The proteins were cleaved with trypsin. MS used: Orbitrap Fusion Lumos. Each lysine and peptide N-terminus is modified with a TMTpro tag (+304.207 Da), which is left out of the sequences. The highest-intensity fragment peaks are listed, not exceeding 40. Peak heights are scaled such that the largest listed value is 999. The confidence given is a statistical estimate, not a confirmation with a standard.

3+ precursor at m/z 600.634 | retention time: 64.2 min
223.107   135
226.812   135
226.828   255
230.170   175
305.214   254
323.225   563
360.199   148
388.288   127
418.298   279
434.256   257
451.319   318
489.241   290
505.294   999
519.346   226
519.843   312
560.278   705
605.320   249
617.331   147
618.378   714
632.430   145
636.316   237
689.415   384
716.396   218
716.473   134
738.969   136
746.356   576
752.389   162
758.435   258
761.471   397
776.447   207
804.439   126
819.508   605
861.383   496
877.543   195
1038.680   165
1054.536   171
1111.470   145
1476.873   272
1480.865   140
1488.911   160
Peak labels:
360.20 → y(3) +NAR
489.24 → y(4) +E
560.28 → y(5) +A
746.36 → y(6) +W
861.38 → y(7) +D
1111.47 → y(9) +SY
434.26 → b(1) +E
505.29 → b(2) +A
618.38 → b(3) +I
689.42 → b(4) +A
776.45 → b(5) +S
1054.54 → b(7) +YD
758.44 → b(5)-H2O
305.21 → intact tag
Putative peptide: EAIASYDWAENAR
Assignment confidence: 99%
Other possibilities: n/a
Formula: C73[13C]7H119N19[15N]2O26
Matched intensity: 48%
Bond coverage: 10 of 12
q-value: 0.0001
Precursor neutral mass: 1798.880 Da
Order taken from the database: N11-R13